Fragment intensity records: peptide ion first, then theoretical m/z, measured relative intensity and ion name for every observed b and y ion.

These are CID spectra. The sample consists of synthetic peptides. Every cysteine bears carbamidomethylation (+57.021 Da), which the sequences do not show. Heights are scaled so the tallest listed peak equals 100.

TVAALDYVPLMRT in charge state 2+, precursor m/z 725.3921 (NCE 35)
mass 272.160 | rel 3 | ion b3+
mass 276.167 | rel 6 | ion y2+
mass 343.198 | rel 4 | ion b4+
mass 407.207 | rel 2 | ion y3+
mass 456.282 | rel 6 | ion b5+
mass 520.291 | rel 2 | ion y4+
mass 554.297 | rel 2 | ion y9++
mass 571.309 | rel 8 | ion b6+
mass 617.344 | rel 100 | ion y5+
mass 625.334 | rel 8 | ion y11++
mass 665.863 | rel 23 | ion b12++
mass 674.868 | rel 2 | ion y12++
mass 716.412 | rel 34 | ion y6+
mass 734.372 | rel 5 | ion b7+
mass 833.440 | rel 34 | ion b8+
mass 879.476 | rel 21 | ion y7+
mass 930.493 | rel 1 | ion b9+
mass 994.503 | rel 36 | ion y8+
mass 1043.577 | rel 2 | ion b10+
mass 1107.587 | rel 11 | ion y9+
mass 1174.618 | rel 8 | ion b11+
mass 1178.624 | rel 5 | ion y10+
mass 1249.661 | rel 5 | ion y11+

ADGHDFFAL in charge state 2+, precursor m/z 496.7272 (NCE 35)
mass 187.071 | rel 1 | ion b2+
mass 203.139 | rel 17 | ion y2+
mass 350.207 | rel 3 | ion y3+
mass 381.152 | rel 4 | ion b4+
mass 395.661 | rel 8 | ion b7++
mass 403.695 | rel 3 | ion y7++
mass 431.180 | rel 42 | ion b8++
mass 461.209 | rel 1 | ion y8++
mass 643.247 | rel 8 | ion b6+
mass 790.315 | rel 56 | ion b7+
mass 806.383 | rel 2 | ion y7+
mass 861.353 | rel 100 | ion b8+

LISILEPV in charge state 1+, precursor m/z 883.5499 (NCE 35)
mass 314.207 | rel 2 | ion b3+
mass 344.182 | rel 1 | ion y3+
mass 427.292 | rel 5 | ion b4+
mass 457.266 | rel 2 | ion y4+
mass 540.376 | rel 7 | ion b5+
mass 570.350 | rel 2 | ion y5+
mass 657.382 | rel 4 | ion y6+
mass 669.418 | rel 100 | ion b6+
mass 766.471 | rel 8 | ion b7+

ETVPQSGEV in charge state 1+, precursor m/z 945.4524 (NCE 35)
mass 616.294 | rel 100 | ion y6+
mass 699.331 | rel 2 | ion b7+
mass 715.362 | rel 7 | ion y7+
mass 828.373 | rel 16 | ion b8+

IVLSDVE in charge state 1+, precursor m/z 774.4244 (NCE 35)
mass 247.129 | rel 2 | ion y2+
mass 326.244 | rel 3 | ion b3+
mass 413.276 | rel 5 | ion b4+
mass 449.188 | rel 8 | ion y4+
mass 528.303 | rel 33 | ion b5+
mass 562.272 | rel 23 | ion y5+
mass 627.371 | rel 100 | ion b6+
mass 661.340 | rel 2 | ion y6+

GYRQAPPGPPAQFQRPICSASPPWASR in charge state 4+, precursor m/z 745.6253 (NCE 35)
mass 308.664 | rel 1 | ion y5++
mass 337.174 | rel 4 | ion b6++
mass 357.190 | rel 15 | ion y6++
mass 377.193 | rel 2 | ion b3+
mass 385.701 | rel 5 | ion b7++
mass 400.706 | rel 6 | ion y7++
mass 414.212 | rel 9 | ion b8++
mass 436.225 | rel 2 | ion y8++
mass 462.738 | rel 28 | ion b9++
mass 505.252 | rel 2 | ion b4+
mass 511.264 | rel 9 | ion b10++
mass 519.267 | rel 3 | ion y4+
mass 538.272 | rel 5 | ion y14+++
mass 546.783 | rel 14 | ion b11++
mass 551.287 | rel 4 | ion b15+++
mass 559.756 | rel 2 | ion y10++
mass 576.289 | rel 35 | ion b5+
mass 583.638 | rel 2 | ion b16+++
mass 587.295 | rel 2 | ion y15+++
mass 610.812 | rel 16 | ion b12++
mass 616.320 | rel 11 | ion y5+
mass 621.332 | rel 3 | ion b17+++
mass 629.981 | rel 6 | ion y16+++
mass 653.660 | rel 4 | ion y17+++
mass 664.824 | rel 7 | ion y12++
mass 673.342 | rel 6 | ion b6+
mass 674.676 | rel 8 | ion b18+++
mass 684.346 | rel 23 | ion b13++
mass 686.011 | rel 4 | ion y18+++
mass 703.686 | rel 10 | ion b19+++
mass 713.373 | rel 43 | ion y6+
mass 718.362 | rel 86 | ion y19+++
mass 727.365 | rel 21 | ion b20+++
mass 737.369 | rel 12 | ion y20+++
mass 756.376 | rel 13 | ion b21+++
mass 769.720 | rel 3 | ion y21+++
mass 770.394 | rel 6 | ion b7+
mass 788.727 | rel 5 | ion b22+++
mass 800.405 | rel 15 | ion y7+
mass 802.071 | rel 100 | ion y22+++
mass 806.904 | rel 11 | ion y14++
mass 821.078 | rel 2 | ion b23+++
mass 826.426 | rel 10 | ion b15++
mass 827.416 | rel 45 | ion b8+
mass 868.436 | rel 3 | ion y24+++
mass 871.442 | rel 5 | ion y8+
mass 874.953 | rel 4 | ion b16++
mass 880.438 | rel 21 | ion y15++
mass 906.783 | rel 2 | ion b25+++
mass 920.470 | rel 2 | ion y25+++
mass 924.469 | rel 2 | ion b9+
mass 931.495 | rel 8 | ion b17++
mass 935.794 | rel 4 | ion b26+++
mass 944.468 | rel 20 | ion y16++
mass 958.474 | rel 5 | ion y9+
mass 979.986 | rel 11 | ion y17++
mass 1011.510 | rel 2 | ion b18++
mass 1021.521 | rel 1 | ion b10+
mass 1028.513 | rel 57 | ion y18++
mass 1055.026 | rel 3 | ion b19++
mass 1077.039 | rel 12 | ion y19++
mass 1090.545 | rel 10 | ion b20++
mass 1092.558 | rel 2 | ion b11+
mass 1105.550 | rel 9 | ion y20++
mass 1118.505 | rel 2 | ion y10+
mass 1134.061 | rel 19 | ion b21++
mass 1154.076 | rel 8 | ion y21++

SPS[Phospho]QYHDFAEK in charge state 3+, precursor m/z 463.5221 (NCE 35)
mass 147.113 | rel 7 | ion y1+
mass 185.092 | rel 39 | ion b2+
mass 276.155 | rel 7 | ion y2+
mass 347.193 | rel 7 | ion y3+
mass 373.677 | rel 20 | ion y6++
mass 390.639 | rel 27 | ion b6++
mass 448.153 | rel 17 | ion b7++
mass 455.209 | rel 100 | ion y7++
mass 494.261 | rel 10 | ion y4+
mass 519.238 | rel 10 | ion y8++
mass 521.687 | rel 5 | ion b8++
mass 557.206 | rel 15 | ion b9++
mass 602.737 | rel 95 | ion y9++
mass 609.288 | rel 22 | ion y5+
mass 621.727 | rel 12 | ion b10++
mass 643.212 | rel 2 | ion b5+
mass 651.264 | rel 17 | ion y10++
mass 746.347 | rel 2 | ion y6+
mass 780.271 | rel 5 | ion b6+

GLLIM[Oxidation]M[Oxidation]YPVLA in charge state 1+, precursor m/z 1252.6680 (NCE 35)
mass 399.260 | rel 1 | ion y4+
mass 544.316 | rel 1 | ion b5+
mass 562.324 | rel 2 | ion y5+
mass 691.352 | rel 3 | ion b6+
mass 709.359 | rel 4 | ion y6+
mass 854.415 | rel 38 | ion b7+
mass 856.394 | rel 8 | ion y7+
mass 951.468 | rel 4 | ion b8+
mass 969.478 | rel 4 | ion y8+
mass 1050.536 | rel 37 | ion b9+
mass 1082.562 | rel 4 | ion y9+
mass 1163.620 | rel 100 | ion b10+
mass 1195.646 | rel 2 | ion y10+

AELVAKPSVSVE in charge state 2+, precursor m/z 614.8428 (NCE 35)
mass 201.087 | rel 11 | ion b2+
mass 247.129 | rel 10 | ion y2+
mass 314.171 | rel 30 | ion b3+
mass 334.161 | rel 13 | ion y3+
mass 355.216 | rel 2 | ion b7++
mass 398.732 | rel 3 | ion b8++
mass 408.727 | rel 2 | ion y8++
mass 413.239 | rel 40 | ion b4+
mass 433.229 | rel 4 | ion y4+
mass 448.266 | rel 5 | ion b9++
mass 458.261 | rel 3 | ion y9++
mass 484.277 | rel 58 | ion b5+
mass 491.782 | rel 10 | ion b10++
mass 514.803 | rel 38 | ion y10++
mass 520.261 | rel 3 | ion y5+
mass 541.316 | rel 24 | ion b11++
mass 579.324 | rel 14 | ion y11++
mass 709.424 | rel 2 | ion b7+
mass 745.409 | rel 38 | ion y7+
mass 796.456 | rel 5 | ion b8+
mass 816.446 | rel 100 | ion y8+
mass 895.525 | rel 38 | ion b9+
mass 915.515 | rel 31 | ion y9+
mass 982.557 | rel 27 | ion b10+
mass 1028.599 | rel 13 | ion y10+
mass 1081.625 | rel 25 | ion b11+

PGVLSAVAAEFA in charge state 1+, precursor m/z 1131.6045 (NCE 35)
mass 367.234 | rel 2 | ion b4+
mass 454.266 | rel 2 | ion b5+
mass 525.303 | rel 5 | ion b6+
mass 607.309 | rel 2 | ion y6+
mass 624.372 | rel 16 | ion b7+
mass 695.409 | rel 18 | ion b8+
mass 766.446 | rel 20 | ion b9+
mass 878.462 | rel 3 | ion y9+
mass 895.488 | rel 74 | ion b10+
mass 1034.552 | rel 6 | ion y11+
mass 1042.557 | rel 100 | ion b11+

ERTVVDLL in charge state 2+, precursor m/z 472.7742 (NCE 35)
mass 243.637 | rel 9 | ion b4++
mass 245.186 | rel 18 | ion y2+
mass 286.151 | rel 2 | ion b2+
mass 350.685 | rel 5 | ion b6++
mass 360.213 | rel 21 | ion y3+
mass 387.199 | rel 2 | ion b3+
mass 407.227 | rel 100 | ion b7++
mass 408.253 | rel 2 | ion y7++
mass 459.281 | rel 7 | ion y4+
mass 486.267 | rel 7 | ion b4+
mass 558.350 | rel 1 | ion y5+
mass 585.336 | rel 29 | ion b5+
mass 659.397 | rel 2 | ion y6+
mass 700.362 | rel 23 | ion b6+
mass 813.446 | rel 63 | ion b7+

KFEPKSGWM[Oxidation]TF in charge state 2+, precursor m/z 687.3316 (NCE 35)
mass 267.134 | rel 7 | ion y2+
mass 276.171 | rel 18 | ion b2+
mass 359.200 | rel 4 | ion b6++
mass 387.711 | rel 13 | ion b7++
mass 405.213 | rel 51 | ion b3+
mass 414.169 | rel 4 | ion y3+
mass 480.751 | rel 2 | ion b8++
mass 485.229 | rel 4 | ion y8++
mass 502.266 | rel 2 | ion b4+
mass 549.750 | rel 4 | ion y9++
mass 554.268 | rel 11 | ion b9++
mass 604.792 | rel 38 | ion b10++
mass 623.284 | rel 7 | ion y10++
mass 630.361 | rel 24 | ion b5+
mass 657.270 | rel 9 | ion y5+
mass 717.393 | rel 2 | ion b6+
mass 744.302 | rel 9 | ion y6+
mass 872.397 | rel 2 | ion y7+
mass 960.494 | rel 11 | ion b8+
mass 969.450 | rel 100 | ion y8+
mass 1098.492 | rel 20 | ion y9+
mass 1107.529 | rel 11 | ion b9+
mass 1245.561 | rel 38 | ion y10+

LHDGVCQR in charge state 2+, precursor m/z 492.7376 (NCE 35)
mass 175.119 | rel 2 | ion y1+
mass 251.150 | rel 51 | ion b2+
mass 303.178 | rel 2 | ion y2+
mass 366.177 | rel 15 | ion b3+
mass 423.199 | rel 2 | ion b4+
mass 436.196 | rel 62 | ion y7++
mass 463.208 | rel 14 | ion y3+
mass 522.267 | rel 6 | ion b5+
mass 562.277 | rel 2 | ion y4+
mass 619.298 | rel 28 | ion y5+
mass 682.298 | rel 2 | ion b6+
mass 734.325 | rel 100 | ion y6+
mass 810.356 | rel 2 | ion b7+

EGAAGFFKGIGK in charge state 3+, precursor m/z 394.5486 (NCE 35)
mass 147.113 | rel 2 | ion y1+
mass 187.071 | rel 3 | ion b2+
mass 204.134 | rel 10 | ion y2+
mass 258.108 | rel 7 | ion b3+
mass 317.218 | rel 70 | ion y3+
mass 329.146 | rel 2 | ion b4+
mass 374.240 | rel 100 | ion y4+
mass 386.167 | rel 12 | ion b5+
mass 404.703 | rel 20 | ion b8++
mass 433.214 | rel 9 | ion b9++
mass 462.769 | rel 1 | ion y9++
mass 489.756 | rel 14 | ion b10++
mass 518.267 | rel 4 | ion b11++
mass 526.798 | rel 2 | ion y11++
mass 533.235 | rel 6 | ion b6+
mass 680.304 | rel 5 | ion b7+
mass 865.420 | rel 1 | ion b9+
mass 924.530 | rel 2 | ion y9+